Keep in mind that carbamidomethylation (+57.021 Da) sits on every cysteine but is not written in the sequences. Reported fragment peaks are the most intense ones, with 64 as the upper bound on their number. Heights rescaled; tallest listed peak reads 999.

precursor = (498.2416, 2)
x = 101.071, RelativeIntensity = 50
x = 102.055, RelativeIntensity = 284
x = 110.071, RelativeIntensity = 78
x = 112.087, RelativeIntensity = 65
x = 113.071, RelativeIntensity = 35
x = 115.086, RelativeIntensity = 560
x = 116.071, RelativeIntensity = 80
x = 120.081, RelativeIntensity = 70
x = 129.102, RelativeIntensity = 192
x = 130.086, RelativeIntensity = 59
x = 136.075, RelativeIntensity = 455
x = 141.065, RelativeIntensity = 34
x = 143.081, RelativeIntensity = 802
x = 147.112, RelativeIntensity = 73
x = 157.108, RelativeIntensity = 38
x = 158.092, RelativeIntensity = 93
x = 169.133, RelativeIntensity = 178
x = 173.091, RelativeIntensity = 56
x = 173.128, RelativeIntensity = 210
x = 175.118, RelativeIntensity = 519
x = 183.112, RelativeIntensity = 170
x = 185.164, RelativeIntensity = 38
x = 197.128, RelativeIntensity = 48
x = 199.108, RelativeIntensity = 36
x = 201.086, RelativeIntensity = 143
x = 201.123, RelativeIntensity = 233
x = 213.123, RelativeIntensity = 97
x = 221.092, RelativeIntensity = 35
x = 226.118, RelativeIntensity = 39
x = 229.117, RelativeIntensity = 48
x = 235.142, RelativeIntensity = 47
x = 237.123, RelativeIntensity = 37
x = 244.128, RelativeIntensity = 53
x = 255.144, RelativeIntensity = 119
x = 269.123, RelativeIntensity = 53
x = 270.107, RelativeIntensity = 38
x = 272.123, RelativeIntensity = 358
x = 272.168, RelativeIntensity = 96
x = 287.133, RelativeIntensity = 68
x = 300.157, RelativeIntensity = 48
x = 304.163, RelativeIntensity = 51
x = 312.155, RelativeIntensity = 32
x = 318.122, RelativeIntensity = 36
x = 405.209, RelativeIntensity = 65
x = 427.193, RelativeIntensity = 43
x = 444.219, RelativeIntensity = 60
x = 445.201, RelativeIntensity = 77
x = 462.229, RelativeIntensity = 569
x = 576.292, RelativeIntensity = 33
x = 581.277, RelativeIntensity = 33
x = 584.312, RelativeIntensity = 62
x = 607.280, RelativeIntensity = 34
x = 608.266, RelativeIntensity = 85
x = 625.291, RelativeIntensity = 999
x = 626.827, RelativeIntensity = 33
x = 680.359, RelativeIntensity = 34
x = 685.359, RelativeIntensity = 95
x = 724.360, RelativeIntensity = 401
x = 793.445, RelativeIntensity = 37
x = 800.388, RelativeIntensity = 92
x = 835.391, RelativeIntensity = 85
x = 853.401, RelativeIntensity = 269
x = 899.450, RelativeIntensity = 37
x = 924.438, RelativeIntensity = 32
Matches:
#1 AAEVYGTER, probability 99%
Modifications: none
Chemical formula: C42H66N12O16
Precursor mass error: -3.3 ppm
Share of listed intensity explained: 72%
Bond coverage: 8 of 8
Species: Homo sapiens
Measured neutral mass: 994.469 Da
Matched peaks: 102.055 = Imm-E; 112.087 = Imm-R-NH3; 115.086 = a2; 136.075 = Imm-Y; 143.081 = b2; 157.108 = y1-H2O; 158.092 = y1-NH3; 173.091 = int AE-CO; 175.118 = y1; 201.086 = int AE; 201.123 = int EV-CO; 221.092 = int YG; 229.117 = int EV; 244.128 = a3; 272.123 = b3; 287.133 = y2-NH3; 304.163 = y2; 405.209 = y3; 444.219 = y4-H2O; 445.201 = y4-NH3; 462.229 = y4; 607.280 = y5-H2O; 608.266 = y5-NH3; 625.291 = y5; 724.360 = y6; 835.391 = y7-H2O; 853.401 = y7; 924.438 = y8

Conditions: Organisms in this study: Mycobacterium tuberculosis and Homo sapiens. The sample: extract: FASP tryptic digest. Proteins were subjected to digestion with trypsin. The mass spectrometer used was Q Exactive, with HCD as the fragmentation method.